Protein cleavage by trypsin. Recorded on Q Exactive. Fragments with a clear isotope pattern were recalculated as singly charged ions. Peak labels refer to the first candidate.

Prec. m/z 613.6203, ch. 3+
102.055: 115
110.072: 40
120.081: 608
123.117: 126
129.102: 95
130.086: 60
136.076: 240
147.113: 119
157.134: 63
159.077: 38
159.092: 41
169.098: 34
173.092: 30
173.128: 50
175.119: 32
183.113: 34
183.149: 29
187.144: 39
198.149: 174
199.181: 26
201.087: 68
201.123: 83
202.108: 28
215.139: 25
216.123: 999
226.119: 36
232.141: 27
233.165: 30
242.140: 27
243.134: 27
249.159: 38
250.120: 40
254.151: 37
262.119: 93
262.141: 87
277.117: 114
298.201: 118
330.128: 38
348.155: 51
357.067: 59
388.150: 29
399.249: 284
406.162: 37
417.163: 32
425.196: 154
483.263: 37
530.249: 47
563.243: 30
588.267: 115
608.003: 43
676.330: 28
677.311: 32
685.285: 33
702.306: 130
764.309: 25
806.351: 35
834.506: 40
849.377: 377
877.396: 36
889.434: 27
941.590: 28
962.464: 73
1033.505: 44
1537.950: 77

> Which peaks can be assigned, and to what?
147.11 y1 +K
262.14 y2 +D
425.20 y3 +Y
588.27 y4 +Y
702.31 y5 +N
849.38 y6 +F
962.46 y7 +I
1033.51 y8 +A
201.12 b2 +LS
530.25 b5 +AEE
677.31 b6 +F
806.35 b7 +E
877.40 b8 +A
129.10 y1-H2O
130.09 y1-NH3
685.29 y5-NH3
183.11 b2-H2O
254.15 b3-H2O
173.13 a2
159.08 internal-SA
173.09 internal-AE-CO
201.09 internal-AE
262.12 internal-FN
277.12 internal-EF
330.13 internal-AEE
348.16 internal-FEA
388.15 internal-EEF-H2O
406.16 internal-EEF
417.16 internal-SAEE
102.06 E immonium
120.08 F immonium
136.08 Y immonium

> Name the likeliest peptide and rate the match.
LSAEEFEAIFNYYDK, probability 99%

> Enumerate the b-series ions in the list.
b2, b5, b6, b7 and b8.

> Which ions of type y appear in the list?
y1, y2, y3, y4, y5, y6, y7 and y8.

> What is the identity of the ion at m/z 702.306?
The ion y5 accounts for m/z 702.306: the last 5 residues (NYYDK), charge 1+.